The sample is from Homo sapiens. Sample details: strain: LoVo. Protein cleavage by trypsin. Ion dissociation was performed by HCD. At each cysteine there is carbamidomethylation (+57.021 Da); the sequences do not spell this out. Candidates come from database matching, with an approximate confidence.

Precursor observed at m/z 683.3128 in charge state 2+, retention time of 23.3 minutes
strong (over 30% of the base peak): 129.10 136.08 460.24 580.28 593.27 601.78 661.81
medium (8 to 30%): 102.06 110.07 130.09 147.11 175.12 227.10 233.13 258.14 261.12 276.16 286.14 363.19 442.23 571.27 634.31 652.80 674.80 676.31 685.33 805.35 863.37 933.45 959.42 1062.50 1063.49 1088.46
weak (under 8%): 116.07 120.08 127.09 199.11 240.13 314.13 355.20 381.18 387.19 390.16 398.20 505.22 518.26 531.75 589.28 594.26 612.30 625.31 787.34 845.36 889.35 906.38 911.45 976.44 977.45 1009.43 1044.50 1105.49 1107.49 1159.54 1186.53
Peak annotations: imm. E = 102.06, y1-H2O = 129.10, y1-NH3 = 130.09, imm. Y = 136.08, y1 = 147.11, internal PE-CO = 199.11, internal PE = 227.10, y2-H2O = 258.14, y2 = 276.16, y5-H2O++ = 286.14, internal SEP = 314.13, internal PEK = 355.20, y3 = 363.19, y4-H2O = 442.23, y4 = 460.24, y9++ = 531.75, y5-H2O = 571.27, y10++ = 580.28, y5 = 589.28, prec-NH3++ = 674.80, y6 = 676.31, y7-H2O = 787.34, y7 = 805.35, b7-NH3 = 889.35, b7 = 906.38, y8 = 933.45, y9 = 1062.50, y10 = 1159.54
Best match: (+43.01)-YPEKESEPSEK
ID confidence: 99%
Mods: carbamylation on the N-terminus | Elemental formula: C58H88N14O24 | Monoisotopic mass: 1364.6096 Da | Precursor mass error: +1.1 ppm | Cleavages seen: 10 of 10 | Protein: E3 ubiquitin-protein ligase RBBP6 (RBBP6, Q7Z6E9) | Protein's organism: Homo sapiens | Neutral mass: 1364.611 Da | Stretches of unproven order: none